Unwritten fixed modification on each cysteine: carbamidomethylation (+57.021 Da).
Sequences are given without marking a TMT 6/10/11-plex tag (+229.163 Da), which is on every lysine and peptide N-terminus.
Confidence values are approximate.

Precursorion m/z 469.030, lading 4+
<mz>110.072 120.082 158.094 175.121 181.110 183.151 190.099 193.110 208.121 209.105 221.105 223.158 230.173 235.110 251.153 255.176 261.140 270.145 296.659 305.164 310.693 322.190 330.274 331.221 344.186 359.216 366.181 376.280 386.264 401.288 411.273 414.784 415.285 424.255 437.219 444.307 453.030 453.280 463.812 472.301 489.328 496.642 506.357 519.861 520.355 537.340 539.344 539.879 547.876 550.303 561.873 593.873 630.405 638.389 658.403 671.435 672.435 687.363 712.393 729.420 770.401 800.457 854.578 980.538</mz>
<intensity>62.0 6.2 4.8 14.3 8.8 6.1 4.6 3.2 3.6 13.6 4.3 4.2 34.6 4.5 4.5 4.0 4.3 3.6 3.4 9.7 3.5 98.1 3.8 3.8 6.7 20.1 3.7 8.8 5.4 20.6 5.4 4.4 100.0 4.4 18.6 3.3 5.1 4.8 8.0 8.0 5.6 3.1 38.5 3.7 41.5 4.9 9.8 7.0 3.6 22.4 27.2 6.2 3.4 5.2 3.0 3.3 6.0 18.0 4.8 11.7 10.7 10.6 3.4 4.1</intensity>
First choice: ELKPIM[+15.9949]HLDFR (confidence 0.99)
Molecular formula: C80[13C]8H143N19[15N]2O21S; Backbone bonds with an ion: 10 of 10; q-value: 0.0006; Source protein: Nicotinate-nucleotide--dimethylbenzimidazole phosphoribosyltransferase (cobT, B8G2F3); Protein positions: 322-332; Organism: Desulfitobacterium hafniense; Neutral mass: 1872.091 Da; Stretches of unproven order: none
Ion assignments: 175.12 is y1, 322.19 is y2, 437.22 is y3, 550.30 is y4, 687.36 is y5, 344.19 is y5++, 359.22 is b1, 472.30 is b2, 415.29 is b3++, 463.81 is b4++, 520.36 is b5++, 593.87 is b6++, 158.09 is y1-NH3, 305.16 is y2-NH3, 770.40 is y6-CH4SO, 980.54 is y8-CH4SO, 331.22 is a1, 444.31 is a2, 453.03 is parent-CH4SO++++, 223.16 is internal HL-CO, 251.15 is internal HL, 366.18 is internal HLD, 110.07 is imm(H), 120.08 is imm(F), 230.17 is tag ion, 453.28 is parent-CH4SO++++ iso1

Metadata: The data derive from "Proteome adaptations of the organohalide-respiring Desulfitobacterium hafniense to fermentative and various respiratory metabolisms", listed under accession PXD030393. Source organism: Desulfitobacterium hafniense DCB-2. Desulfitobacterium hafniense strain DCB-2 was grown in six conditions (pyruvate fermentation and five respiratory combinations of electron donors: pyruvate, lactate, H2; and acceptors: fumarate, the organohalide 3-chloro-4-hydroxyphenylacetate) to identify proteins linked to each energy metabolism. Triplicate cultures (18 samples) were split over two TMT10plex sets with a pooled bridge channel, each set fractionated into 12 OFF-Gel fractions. The sample: strain: DCB-2; material: cells; extract: OFF-Gel peptide fraction; fraction: 09. Peptides were produced with trypsin as the protease. Mass spectrometer: Orbitrap Fusion Lumos. Fragmentation method: HCD.